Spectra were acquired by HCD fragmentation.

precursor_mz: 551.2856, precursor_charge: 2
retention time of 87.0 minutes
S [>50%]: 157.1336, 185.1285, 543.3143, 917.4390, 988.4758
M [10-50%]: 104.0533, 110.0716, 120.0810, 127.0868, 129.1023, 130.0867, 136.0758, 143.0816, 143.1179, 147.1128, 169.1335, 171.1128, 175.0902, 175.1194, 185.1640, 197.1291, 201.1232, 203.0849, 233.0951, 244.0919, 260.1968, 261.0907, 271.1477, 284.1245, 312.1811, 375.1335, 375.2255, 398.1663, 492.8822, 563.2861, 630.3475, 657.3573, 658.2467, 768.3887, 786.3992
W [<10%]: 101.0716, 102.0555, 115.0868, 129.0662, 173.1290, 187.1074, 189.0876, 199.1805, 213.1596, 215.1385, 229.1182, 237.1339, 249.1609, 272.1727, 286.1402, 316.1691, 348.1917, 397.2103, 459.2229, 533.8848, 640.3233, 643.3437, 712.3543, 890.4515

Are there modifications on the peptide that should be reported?
No, none to report.

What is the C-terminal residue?
Lysine (K)

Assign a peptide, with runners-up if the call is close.
IAMENPADLK
Confidence in the match: 99%

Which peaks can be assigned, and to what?
102.0555 (imm. E); 104.0533 (imm. M); 129.1023 (y1-H2O); 130.0867 (y1-NH3); 147.1128 (y1); 157.1336 (a2); 175.0902 (int(AM-CO)); 185.1285 (b2); 201.1232 (int(DL-CO)); 203.0849 (int(AM)); 229.1182 (int(DL)); 233.0951 (int(ME-CO)); 244.0919 (int(EN)); 260.1968 (y2); 261.0907 (int(ME)); 284.1245 (int(PAD)); 316.1691 (b3); 375.1335 (int(MEN)); 375.2255 (y3); 397.2103 (int(PADL)); 398.1663 (int(NPAD)); 459.2229 (y8^2); 543.3143 (y5); 657.3573 (y6); 768.3887 (y7-H2O); 786.3992 (y7); 917.4390 (y8); 988.4758 (y9)